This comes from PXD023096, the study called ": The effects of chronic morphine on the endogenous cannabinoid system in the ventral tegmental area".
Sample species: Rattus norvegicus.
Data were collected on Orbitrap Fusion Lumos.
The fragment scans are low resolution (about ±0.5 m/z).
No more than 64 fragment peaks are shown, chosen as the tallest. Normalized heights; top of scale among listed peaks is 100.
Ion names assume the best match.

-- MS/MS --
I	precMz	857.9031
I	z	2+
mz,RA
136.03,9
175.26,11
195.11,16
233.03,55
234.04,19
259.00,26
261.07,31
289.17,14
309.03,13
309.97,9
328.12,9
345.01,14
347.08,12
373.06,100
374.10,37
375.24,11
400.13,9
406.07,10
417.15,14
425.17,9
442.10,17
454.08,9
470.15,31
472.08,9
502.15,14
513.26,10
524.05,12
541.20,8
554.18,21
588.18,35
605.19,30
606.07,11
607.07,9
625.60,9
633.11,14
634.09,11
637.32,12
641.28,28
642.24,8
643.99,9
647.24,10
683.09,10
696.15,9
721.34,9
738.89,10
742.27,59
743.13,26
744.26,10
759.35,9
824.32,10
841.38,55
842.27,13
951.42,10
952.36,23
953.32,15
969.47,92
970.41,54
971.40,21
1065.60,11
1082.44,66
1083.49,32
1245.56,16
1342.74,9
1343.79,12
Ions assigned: 289.17 is y2 +NR; 417.15 is y3 +Q; 554.18 is y4 +H; 641.28 is y5 +S; 742.27 is y6 +T; 841.38 is y7 +V; 969.47 is y8 +Q; 1082.44 is y9 +I; 1245.56 is y10 +Y; 1342.74 is y11 +P; 259.00 is b2 +(-nh3)-QM(ox); 373.06 is b3 +N; 470.15 is b4 +P; 633.11 is b5 +Y; 400.13 is y3-NH3; 824.32 is y7-NH3; 951.42 is y8-H2O; 952.36 is y8-NH3; 345.01 is a3; 442.10 is a4; 605.19 is a5; 136.03 is imm. Y; 374.10 is b3 13C; 642.24 is y5 13C; 743.13 is y6 13C; 842.27 is y7 13C; 953.32 is y8-NH3 13C; 970.41 is y8 13C; 1083.49 is y9 13C
First choice: (-nh3)-QM(ox)NPYIQVTSHQNR
Confidence: firm, 99%
Modified residues: ammonia loss on the N-terminus and oxidation on M2; Calculated monoisotopic mass: 1713.7893 Da; Matched intensity: 64%; Cleavages seen: 11 of 13; Taxon: Rattus norvegicus